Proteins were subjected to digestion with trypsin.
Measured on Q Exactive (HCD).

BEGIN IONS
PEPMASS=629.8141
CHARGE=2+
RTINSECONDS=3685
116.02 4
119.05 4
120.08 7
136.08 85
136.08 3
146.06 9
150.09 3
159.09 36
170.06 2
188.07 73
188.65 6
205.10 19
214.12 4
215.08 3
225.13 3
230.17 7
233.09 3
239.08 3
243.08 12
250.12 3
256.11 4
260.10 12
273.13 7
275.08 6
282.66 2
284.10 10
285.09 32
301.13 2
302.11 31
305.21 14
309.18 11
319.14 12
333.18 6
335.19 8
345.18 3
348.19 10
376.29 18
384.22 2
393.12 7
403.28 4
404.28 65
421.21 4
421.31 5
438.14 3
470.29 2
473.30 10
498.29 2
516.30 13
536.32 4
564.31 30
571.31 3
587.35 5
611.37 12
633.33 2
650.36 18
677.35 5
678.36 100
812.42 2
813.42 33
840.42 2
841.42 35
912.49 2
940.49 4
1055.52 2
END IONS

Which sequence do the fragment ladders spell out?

At charge 2+, a precursor m/z of 629.8141 gives a neutral mass of 1257.614 Da.

The b ladder begins at 1.007 (a proton) and is read from the N-terminus:
b1 404.28: +403.27 = V with the terminal +304.21
b2 564.31: +160.03 = C(+57.02)
b3 678.36: +114.05 = N
b4 841.42: +163.06 = Y
b5 940.49: +99.07 = V
Between the last b ion and the whole peptide (MH+ - H2O): 300.12 = a gap consistent with H + Y, or N + W

The steps fix [TMTpro]-VC[Carbamidomethyl]NYV[gap 300.12], where a mass stands for residues that they leave open.

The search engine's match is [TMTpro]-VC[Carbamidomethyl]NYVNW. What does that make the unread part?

Gap 300.12 -> NW (300.122)
Its calculated mass is 1257.614 Da, and the precursor gives 1257.614.

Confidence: firm, 99%
Ions assigned:
- 136.08: imm Y
- 159.09: imm W
- 205.10: y1
- 214.12: internal-VN
- 275.08: internal-C[Carbamidomethyl]N
- 301.13: y2-H2O
- 302.11: y2-NH3
- 305.21: intact tag
- 319.14: y2
- 376.29: a1
- 404.28: b1
- 438.14: internal-C[Carbamidomethyl]NY
- 536.32: a2
- 564.31: b2
- 650.36: a3
- 678.36: b3
- 813.42: a4
- 841.42: b4
- 912.49: a5
- 940.49: b5